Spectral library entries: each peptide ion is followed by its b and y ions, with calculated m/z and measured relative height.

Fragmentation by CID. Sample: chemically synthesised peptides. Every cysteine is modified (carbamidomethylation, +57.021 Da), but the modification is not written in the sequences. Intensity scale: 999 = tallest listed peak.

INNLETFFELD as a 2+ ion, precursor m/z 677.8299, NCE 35
  {228.134, 30} "b2"
  {247.129, 100} "y2"
  {342.177, 50} "b3"
  {376.171, 100} "y3"
  {455.261, 110} "b4"
  {523.240, 390} "y4"
  {584.304, 859} "b5"
  {670.308, 140} "y5"
  {685.352, 40} "b6"
  {771.356, 999} "y6"
  {832.420, 320} "b7"
  {900.399, 220} "y7"
  {979.488, 220} "b8"
  {1013.483, 90} "y8"
  {1108.531, 410} "b9"
  {1127.526, 50} "y9"
  {1221.615, 40} "b10"
  {1241.568, 20} "y10"

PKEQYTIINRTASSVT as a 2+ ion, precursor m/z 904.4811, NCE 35
  {355.198, 10} "b3"
  {646.320, 40} "b5"
  {708.386, 80} "b12^2"
  {721.384, 30} "y7"
  {747.367, 40} "b6"
  {751.902, 100} "b13^2"
  {795.418, 160} "b14^2"
  {835.427, 350} "y8"
  {844.952, 999} "b15^2"
  {855.955, 40} "y15^2"
  {860.451, 100} "b7"
  {948.511, 120} "y9"
  {973.535, 70} "b8"
  {1061.595, 60} "y10"
  {1087.578, 20} "b9"
  {1162.643, 110} "y11"
  {1243.679, 30} "b10"
  {1325.706, 50} "y12"
  {1344.727, 20} "b11"
  {1415.764, 20} "b12"
  {1453.765, 40} "y13"
  {1582.807, 60} "y14"

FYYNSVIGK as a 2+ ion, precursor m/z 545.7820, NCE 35
  {204.134, 70} "y2"
  {311.139, 270} "b2"
  {317.218, 50} "y3"
  {416.287, 20} "y4"
  {474.202, 40} "b3"
  {503.319, 50} "y5"
  {588.245, 20} "b4"
  {617.362, 130} "y6"
  {774.346, 20} "b6"
  {780.425, 999} "y7"
  {887.430, 50} "b7"
  {943.488, 50} "y8"
  {944.451, 40} "b8"

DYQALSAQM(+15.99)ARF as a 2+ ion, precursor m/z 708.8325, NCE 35
  {279.098, 10} "b2"
  {322.187, 100} "y2"
  {393.224, 70} "y3"
  {407.156, 60} "b3"
  {478.193, 180} "b4"
  {505.758, 10} "y9^2"
  {540.260, 90} "y4"
  {569.787, 130} "y10^2"
  {591.277, 270} "b5"
  {626.293, 999} "b11^2"
  {651.319, 20} "y11^2"
  {668.318, 180} "y5"
  {678.309, 150} "b6"
  {739.356, 180} "y6"
  {749.346, 50} "b7"
  {826.388, 539} "y7"
  {877.405, 50} "b8"
  {939.472, 150} "y8"
  {1010.509, 110} "y9"
  {1024.440, 80} "b9"
  {1095.478, 130} "b10"
  {1138.567, 10} "y10"

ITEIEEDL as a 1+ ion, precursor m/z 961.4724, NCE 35
  {344.182, 50} "b3"
  {376.171, 20} "y3"
  {457.266, 100} "b4"
  {505.214, 70} "y4"
  {586.308, 190} "b5"
  {618.298, 110} "y5"
  {715.351, 340} "b6"
  {747.341, 80} "y6"
  {830.378, 999} "b7"
  {848.388, 40} "y7"

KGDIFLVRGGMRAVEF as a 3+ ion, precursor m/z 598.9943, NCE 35
  {561.303, 10} "b5"
  {587.824, 30} "b11^2"
  {617.840, 20} "y11^2"
  {691.374, 80} "y12^2"
  {747.916, 110} "y13^2"
  {750.927, 20} "b14^2"
  {752.376, 10} "y6"
  {805.430, 150} "y14^2"
  {815.448, 30} "b15^2"
  {833.940, 999} "y15^2"
  {866.419, 20} "y8"

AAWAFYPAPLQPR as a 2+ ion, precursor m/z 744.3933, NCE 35
  {272.172, 50} "y2"
  {329.161, 30} "b3"
  {400.198, 90} "b4"
  {547.266, 150} "b5"
  {610.367, 150} "y5"
  {673.356, 70} "y11^2"
  {681.404, 30} "y6"
  {710.330, 639} "b6"
  {778.457, 999} "y7"
  {807.382, 20} "b7"
  {878.420, 90} "b8"
  {941.520, 290} "y8"
  {1088.556, 160} "b10"
  {1159.626, 30} "y10"
  {1216.615, 90} "b11"
  {1313.668, 20} "b12"

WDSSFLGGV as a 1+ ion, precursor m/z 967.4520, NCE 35
  {345.213, 90} "y4"
  {389.146, 110} "b3"
  {476.178, 40} "b4"
  {492.282, 160} "y5"
  {579.314, 90} "y6"
  {623.246, 330} "b5"
  {666.346, 180} "y7"
  {736.330, 999} "b6"
  {781.373, 80} "y8"
  {793.352, 460} "b7"
  {850.373, 509} "b8"

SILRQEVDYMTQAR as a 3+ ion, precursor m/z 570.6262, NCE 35
  {175.119, 40} "y1"
  {187.611, 10} "y3^2"
  {201.123, 80} "b2"
  {238.135, 30} "y4^2"
  {246.156, 140} "y2"
  {299.687, 10} "b5^2"
  {303.655, 70} "y5^2"
  {314.207, 20} "b3"
  {364.208, 50} "b6^2"
  {374.215, 240} "y3"
  {385.187, 170} "y6^2"
  {413.743, 240} "b7^2"
  {442.700, 70} "y7^2"
  {470.309, 50} "b4"
  {471.256, 300} "b8^2"
  {475.262, 999} "y4"
  {492.234, 60} "y8^2"
  {552.788, 679} "b9^2"
  {556.756, 50} "y9^2"
  {598.367, 30} "b5"
  {606.303, 549} "y5"
  {618.308, 609} "b10^2"
  {620.785, 20} "y10^2"
  {668.832, 150} "b11^2"
  {698.836, 40} "y11^2"
  {727.410, 160} "b6"
  {732.861, 240} "b12^2"
  {755.378, 589} "y12^2"
  {768.380, 120} "b13^2"
  {769.366, 230} "y6"
  {826.478, 160} "b7"
  {884.393, 280} "y7"
  {941.505, 250} "b8"
  {983.461, 20} "y8"
  {1104.568, 110} "b9"
  {1235.609, 20} "b10"

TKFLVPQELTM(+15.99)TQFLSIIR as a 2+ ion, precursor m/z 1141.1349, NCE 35
  {488.319, 70} "y4"
  {490.302, 20} "b4"
  {589.371, 240} "b5"
  {601.403, 20} "y5"
  {748.472, 30} "y6"
  {814.482, 20} "b7"
  {846.953, 120} "y14^2"
  {876.530, 20} "y7"
  {896.487, 30} "y15^2"
  {943.525, 30} "b8"
  {977.578, 40} "y8"
  {1026.564, 20} "y17^2"
  {1056.609, 50} "b9"
  {1124.613, 40} "y9"
  {1225.661, 50} "y10"
  {1304.692, 20} "b11"
  {1338.745, 50} "y11"
  {1467.788, 30} "y12"
  {1533.798, 20} "b13"
  {1595.846, 10} "y13"
  {1692.899, 999} "y14"
  {1791.967, 50} "y15"
  {1793.951, 40} "b15"
  {1905.051, 10} "y16"

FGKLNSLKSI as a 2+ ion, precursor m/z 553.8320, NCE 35
  {219.134, 107} "y2"
  {333.192, 36} "b3"
  {347.229, 143} "y3"
  {446.276, 143} "b4"
  {451.787, 178} "y8^2"
  {460.313, 71} "y4"
  {480.298, 214} "y9^2"
  {488.285, 999} "b9^2"
  {547.345, 71} "y5"
  {647.351, 36} "b6"
  {661.388, 107} "y6"
  {760.435, 250} "b7"
  {774.472, 107} "y7"
  {888.530, 214} "b8"
  {959.588, 36} "y9"
  {975.562, 71} "b9"

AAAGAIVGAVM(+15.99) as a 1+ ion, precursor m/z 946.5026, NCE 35
  {342.177, 30} "b5"
  {393.180, 30} "y4"
  {455.261, 110} "b6"
  {492.249, 200} "y5"
  {554.330, 260} "b7"
  {605.333, 60} "y6"
  {611.351, 190} "b8"
  {676.370, 10} "y7"
  {682.388, 699} "b9"
  {733.391, 40} "y8"
  {781.457, 999} "b10"
  {804.428, 70} "y9"

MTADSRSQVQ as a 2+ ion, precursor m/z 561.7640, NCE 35
  {233.095, 405} "b2"
  {304.133, 87} "b3"
  {352.688, 14} "y6^2"
  {410.201, 14} "y7^2"
  {419.159, 290} "b4"
  {445.720, 145} "y8^2"
  {461.235, 14} "y4"
  {488.729, 29} "b9^2"
  {496.244, 145} "y9^2"
  {506.192, 116} "b5"
  {617.337, 348} "y5"
  {704.369, 420} "y6"
  {819.396, 420} "y7"
  {890.433, 999} "y8"
  {991.480, 130} "y9"

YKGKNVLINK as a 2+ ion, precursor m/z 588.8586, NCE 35
  {261.156, 110} "y2"
  {292.166, 180} "b2"
  {293.700, 10} "y5^2"
  {349.187, 20} "b3"
  {374.240, 110} "y3"
  {402.242, 20} "b7^2"
  {443.279, 70} "y8^2"
  {458.784, 40} "b8^2"
  {477.282, 70} "b4"
  {487.324, 110} "y4"
  {507.327, 300} "y9^2"
  {515.806, 120} "b9^2"
  {690.393, 90} "b6"
  {700.435, 190} "y6"
  {803.477, 120} "b7"
  {828.530, 60} "y7"
  {885.552, 999} "y8"
  {916.561, 360} "b8"
  {1013.647, 30} "y9"
  {1030.604, 180} "b9"